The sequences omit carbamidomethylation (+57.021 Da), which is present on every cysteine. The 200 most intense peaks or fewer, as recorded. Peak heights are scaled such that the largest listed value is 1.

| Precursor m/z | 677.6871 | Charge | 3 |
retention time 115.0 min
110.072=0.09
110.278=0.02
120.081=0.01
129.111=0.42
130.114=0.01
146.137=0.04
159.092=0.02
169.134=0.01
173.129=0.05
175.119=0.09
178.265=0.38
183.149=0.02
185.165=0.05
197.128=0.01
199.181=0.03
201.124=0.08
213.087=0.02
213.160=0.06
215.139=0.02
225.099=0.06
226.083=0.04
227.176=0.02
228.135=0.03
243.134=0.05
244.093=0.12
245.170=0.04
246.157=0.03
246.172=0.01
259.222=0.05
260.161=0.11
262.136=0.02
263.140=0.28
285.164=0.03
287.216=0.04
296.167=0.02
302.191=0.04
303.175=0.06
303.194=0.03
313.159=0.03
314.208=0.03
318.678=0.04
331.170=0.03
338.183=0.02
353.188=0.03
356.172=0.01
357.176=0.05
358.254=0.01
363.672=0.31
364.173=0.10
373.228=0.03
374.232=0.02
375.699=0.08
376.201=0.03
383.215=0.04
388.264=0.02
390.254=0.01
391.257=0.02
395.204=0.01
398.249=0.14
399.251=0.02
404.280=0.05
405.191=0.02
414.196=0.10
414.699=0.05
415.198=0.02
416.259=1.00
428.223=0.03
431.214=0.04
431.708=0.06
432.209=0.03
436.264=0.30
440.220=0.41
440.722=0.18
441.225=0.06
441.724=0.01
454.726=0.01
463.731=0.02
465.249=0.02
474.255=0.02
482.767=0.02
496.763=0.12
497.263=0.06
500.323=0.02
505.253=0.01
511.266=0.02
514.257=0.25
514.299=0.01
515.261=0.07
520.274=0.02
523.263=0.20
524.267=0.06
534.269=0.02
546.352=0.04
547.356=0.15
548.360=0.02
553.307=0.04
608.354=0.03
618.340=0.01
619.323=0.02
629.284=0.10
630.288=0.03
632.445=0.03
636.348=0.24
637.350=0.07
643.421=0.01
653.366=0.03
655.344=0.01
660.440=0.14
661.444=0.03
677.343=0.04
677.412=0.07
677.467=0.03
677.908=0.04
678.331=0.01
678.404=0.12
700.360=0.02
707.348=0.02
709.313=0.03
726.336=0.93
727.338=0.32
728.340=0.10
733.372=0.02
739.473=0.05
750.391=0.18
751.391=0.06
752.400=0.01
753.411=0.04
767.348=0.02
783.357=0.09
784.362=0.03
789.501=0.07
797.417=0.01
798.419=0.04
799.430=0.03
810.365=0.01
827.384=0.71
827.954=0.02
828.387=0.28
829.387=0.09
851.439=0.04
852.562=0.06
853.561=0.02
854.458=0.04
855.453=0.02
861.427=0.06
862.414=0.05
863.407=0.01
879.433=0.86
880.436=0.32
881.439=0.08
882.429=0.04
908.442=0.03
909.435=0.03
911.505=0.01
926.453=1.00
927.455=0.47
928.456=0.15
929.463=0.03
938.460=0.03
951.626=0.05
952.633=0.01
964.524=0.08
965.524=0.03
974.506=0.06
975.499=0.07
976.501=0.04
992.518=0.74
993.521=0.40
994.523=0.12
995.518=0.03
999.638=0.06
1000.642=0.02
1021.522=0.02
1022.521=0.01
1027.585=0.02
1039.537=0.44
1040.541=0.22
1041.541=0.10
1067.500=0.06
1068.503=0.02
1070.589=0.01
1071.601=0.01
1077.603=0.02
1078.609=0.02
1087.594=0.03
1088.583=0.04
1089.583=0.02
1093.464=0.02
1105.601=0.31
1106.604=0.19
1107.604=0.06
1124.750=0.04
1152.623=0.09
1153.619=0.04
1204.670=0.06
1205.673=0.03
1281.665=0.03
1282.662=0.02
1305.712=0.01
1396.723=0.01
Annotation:
m/z 175.119: y1
m/z 246.157: y2
m/z 383.215: y3
m/z 514.257: y4
m/z 629.284: y5
m/z 726.336: y6
m/z 363.672: y6++
m/z 827.384: y7
m/z 414.196: y7++
m/z 926.453: y8
m/z 463.731: y8++
m/z 1039.537: y9
m/z 520.274: y9++
m/z 1152.623: y10
m/z 1281.665: y11
m/z 225.099: b2
m/z 338.183: b3
m/z 395.204: b4
m/z 523.263: b5
m/z 262.136: b5++
m/z 636.348: b6
m/z 318.678: b6++
m/z 750.391: b7
m/z 375.699: b7++
m/z 879.433: b8
m/z 440.220: b8++
m/z 992.518: b9
m/z 496.763: b9++
m/z 1105.601: b10
m/z 553.307: b10++
m/z 1204.670: b11
m/z 1305.712: b12
m/z 653.366: b12++
m/z 709.313: y6-NH3
m/z 810.365: y7-NH3
m/z 405.191: y7-H2O++
m/z 908.442: y8-H2O
m/z 909.435: y8-NH3
m/z 454.726: y8-H2O++
m/z 1021.522: y9-H2O
m/z 511.266: y9-H2O++
m/z 505.253: b5-H2O
m/z 618.340: b6-H2O
m/z 619.323: b6-NH3
m/z 733.372: b7-NH3
m/z 861.427: b8-H2O
m/z 862.414: b8-NH3
m/z 431.214: b8-H2O++
m/z 431.708: b8-NH3++
m/z 974.506: b9-H2O
m/z 975.499: b9-NH3
m/z 1087.594: b10-H2O
m/z 1088.583: b10-NH3
m/z 608.354: a6
m/z 851.439: a8
m/z 964.524: a9
m/z 1077.603: a10
m/z 173.129: int SL-CO
m/z 185.165: int IV-CO
m/z 199.181: int LI-CO
m/z 201.124: int SL
m/z 213.087: int PD
m/z 213.160: int IV
m/z 215.139: int EL-CO
m/z 226.083: int NE-H2O
m/z 227.176: int LI
m/z 228.135: int LN
m/z 243.134: int EL
m/z 244.093: int NE
m/z 314.208: int IVT
m/z 357.176: int LNE
m/z 110.072: H immonium
m/z 364.173: y6++ isotope
m/z 376.201: b7++ isotope
m/z 414.699: y7++ isotope
m/z 415.198: y7++ 2nd isotope
m/z 432.209: b8-NH3++ isotope
m/z 440.722: b8++ isotope
m/z 441.225: b8++ 2nd isotope
m/z 441.724: b8++ 3rd isotope
m/z 497.263: b9++ isotope
m/z 515.261: y4 isotope
m/z 524.267: b5 isotope
m/z 630.288: y5 isotope
m/z 637.350: b6 isotope
m/z 727.338: y6 isotope
m/z 728.340: y6 2nd isotope
m/z 751.391: b7 isotope
m/z 752.400: b7 2nd isotope
m/z 828.387: y7 isotope
m/z 829.387: y7 2nd isotope
m/z 880.436: b8 isotope
m/z 881.439: b8 2nd isotope
m/z 927.455: y8 isotope
m/z 928.456: y8 2nd isotope
m/z 929.463: y8 3rd isotope
m/z 965.524: a9 isotope
m/z 976.501: b9-NH3 isotope
m/z 993.521: b9 isotope
m/z 994.523: b9 2nd isotope
m/z 995.518: b9 3rd isotope
m/z 1022.521: y9-H2O isotope
m/z 1040.541: y9 isotope
m/z 1041.541: y9 2nd isotope
m/z 1078.609: a10 isotope
m/z 1089.583: b10-NH3 isotope
m/z 1106.604: b10 isotope
m/z 1107.604: b10 2nd isotope
m/z 1153.619: y10 isotope
m/z 1205.673: b11 isotope
m/z 1282.662: y11 isotope
Best candidate: HSLGQLNELIVTPDMHAR (99%)
Modified residues: none | Formula: C87H143N27O27S | Theoretical neutral mass: 2030.0367 Da | Precursor error: +1.3 ppm | Explained intensity: 71% | Bond coverage: 16 of 17 | Protein's organism: Rhizobium etli

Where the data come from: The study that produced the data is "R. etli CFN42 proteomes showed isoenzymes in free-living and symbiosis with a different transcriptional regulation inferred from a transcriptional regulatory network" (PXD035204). Taxon: Rhizobium etli CFN 42. Sample details: strain: CFN42; material: free-living cells; setting: free-living culture; time: 6 h growth; medium: minimal medium with ammonium chloride and succinate. Enzyme used for proteolysis: trypsin. Which instrument and fragmentation? LTQ and HCD.